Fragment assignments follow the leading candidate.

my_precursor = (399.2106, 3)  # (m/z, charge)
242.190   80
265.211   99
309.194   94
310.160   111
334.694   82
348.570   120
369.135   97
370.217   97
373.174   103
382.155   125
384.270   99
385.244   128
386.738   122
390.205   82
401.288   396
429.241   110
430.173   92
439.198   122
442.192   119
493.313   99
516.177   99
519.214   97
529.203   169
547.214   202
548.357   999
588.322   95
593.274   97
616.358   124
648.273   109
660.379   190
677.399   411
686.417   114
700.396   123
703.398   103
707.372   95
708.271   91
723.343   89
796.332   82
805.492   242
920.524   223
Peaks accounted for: 401.288 (y3 +IIR), 548.357 (y4 +F), 677.399 (y5 +E), 805.492 (y6 +K), 920.524 (y7 +D), 648.273 (b5), 660.379 (y5-NH3), 373.174 (int DKE), 390.205 (int EFI)
First choice: TC[Propionamide]DKEFIIR 99%
PTMs: propionamide on C2; Chemical formula: C52H86N14O16S; Bond coverage: 5 of 8; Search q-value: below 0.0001; Species: Homo sapiens; Order not shown by the fragments: T1-C2, I7-R9

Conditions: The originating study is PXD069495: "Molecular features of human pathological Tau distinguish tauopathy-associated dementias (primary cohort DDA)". The sample was taken from Homo sapiens. Cortex homogenised, sarkosyl-insoluble fraction isolated by ultracentrifugation, FASP trypsin digestion with acrylamide alkylation, C18 desalting; nanoElute C18 90 min gradient on timsTOF Pro in DDA-PASEF mode. Recorded for this sample: material: cerebral cortex; clinical group: chronic traumatic encephalopathy; extract: sarkosyl-insoluble fraction. The enzyme used for digestion was trypsin. The data come from timsTOF Pro.